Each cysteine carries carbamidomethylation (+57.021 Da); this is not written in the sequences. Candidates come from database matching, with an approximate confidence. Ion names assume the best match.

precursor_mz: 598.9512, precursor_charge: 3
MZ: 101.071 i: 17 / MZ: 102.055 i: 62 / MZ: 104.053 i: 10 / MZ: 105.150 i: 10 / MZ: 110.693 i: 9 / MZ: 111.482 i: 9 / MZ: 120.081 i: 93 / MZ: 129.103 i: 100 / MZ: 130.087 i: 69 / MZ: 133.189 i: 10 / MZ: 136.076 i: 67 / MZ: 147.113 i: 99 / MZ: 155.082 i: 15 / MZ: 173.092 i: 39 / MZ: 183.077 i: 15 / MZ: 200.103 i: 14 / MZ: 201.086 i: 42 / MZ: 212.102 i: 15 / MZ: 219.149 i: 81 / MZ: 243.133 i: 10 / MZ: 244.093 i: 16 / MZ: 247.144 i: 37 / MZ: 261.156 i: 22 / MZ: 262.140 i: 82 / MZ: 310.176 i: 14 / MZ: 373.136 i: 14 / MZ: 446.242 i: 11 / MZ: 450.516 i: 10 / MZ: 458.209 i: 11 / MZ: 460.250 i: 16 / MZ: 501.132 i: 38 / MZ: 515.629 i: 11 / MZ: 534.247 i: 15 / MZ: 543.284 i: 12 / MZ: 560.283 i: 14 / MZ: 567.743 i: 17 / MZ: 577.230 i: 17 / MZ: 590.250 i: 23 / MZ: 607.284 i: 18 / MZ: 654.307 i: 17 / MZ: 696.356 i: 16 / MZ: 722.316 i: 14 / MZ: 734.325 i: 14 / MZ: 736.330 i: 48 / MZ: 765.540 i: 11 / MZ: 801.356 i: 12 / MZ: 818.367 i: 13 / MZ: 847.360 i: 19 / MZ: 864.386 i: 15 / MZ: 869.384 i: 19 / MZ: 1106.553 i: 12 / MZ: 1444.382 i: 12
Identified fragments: y1 +K = 147.113, y2 +N = 261.156, y4 +AQ = 460.250, y5 +M[+15.9949] = 607.284, y6 +E = 736.330, y7 +Q = 864.386, b2 +VF = 247.144, b4 +AQ = 446.242, b5 +N = 560.283, b7 +EE = 818.367, y1-18 = 129.103, y1-17 = 130.087, y5-64 = 543.284, y7-17 = 847.360, a2 = 219.149, internal-AQ = 200.103, internal-EI = 243.133, internal-NE = 244.093, internal-NEE = 373.136, Imm-Q = 101.071, Imm-E = 102.055, Imm-M = 104.053, Imm-F = 120.081
Proposed sequence: VFAQNEEIQEM[+15.9949]AQNK
ID confidence: very high
Modified residues: oxidation on M11
Error: +3.5 ppm
Explained intensity: 58%
From protein: Anterior gradient protein 3 (AGR3, Q8TD06)
Species: Homo sapiens
Measured neutral mass: 1793.832 Da

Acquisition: organism=Homo sapiens. Sample details: material: colorectal tissue, microdissected cells (FFPE); clinical group: adenoma. Digestion was done with trypsin. The technique used to fragment the peptides was HCD.